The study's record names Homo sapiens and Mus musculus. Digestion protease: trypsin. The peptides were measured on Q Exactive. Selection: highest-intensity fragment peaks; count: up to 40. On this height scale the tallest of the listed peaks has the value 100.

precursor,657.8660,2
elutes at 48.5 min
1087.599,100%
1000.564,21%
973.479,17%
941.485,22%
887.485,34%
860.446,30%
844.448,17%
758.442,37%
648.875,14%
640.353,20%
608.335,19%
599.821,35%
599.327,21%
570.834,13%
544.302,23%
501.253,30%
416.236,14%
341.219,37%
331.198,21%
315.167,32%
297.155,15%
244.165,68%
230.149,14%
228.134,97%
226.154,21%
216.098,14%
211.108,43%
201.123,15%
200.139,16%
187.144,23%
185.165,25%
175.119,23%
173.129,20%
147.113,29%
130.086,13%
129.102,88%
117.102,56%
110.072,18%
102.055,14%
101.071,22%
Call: VQSLEGEKLSPK
Probability correct: 99%
Mods: none
Precursor mass error: -1.2 ppm
Cleavages seen: 8 of 11
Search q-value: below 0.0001
Order not shown by the fragments: G6-L9
Marked peaks:
y10: 1087.599
b2: 228.134
y1-H2O: 129.102
y2: 244.165
b2-NH3: 211.108
y7: 758.442
y11-NH3++: 599.821
y8: 887.485
b3: 315.167
y1: 147.113
y10++: 544.302
Q immonium: 101.071
y3: 331.198
y11-H2O++: 599.327
y2-H2O: 226.154
y9: 1000.564
SL-CO internal: 173.129
y11++: 608.335
a2: 200.139
SL internal: 201.123
b3-H2O: 297.155
E immonium: 102.055
QS internal: 216.098
y1-NH3: 130.086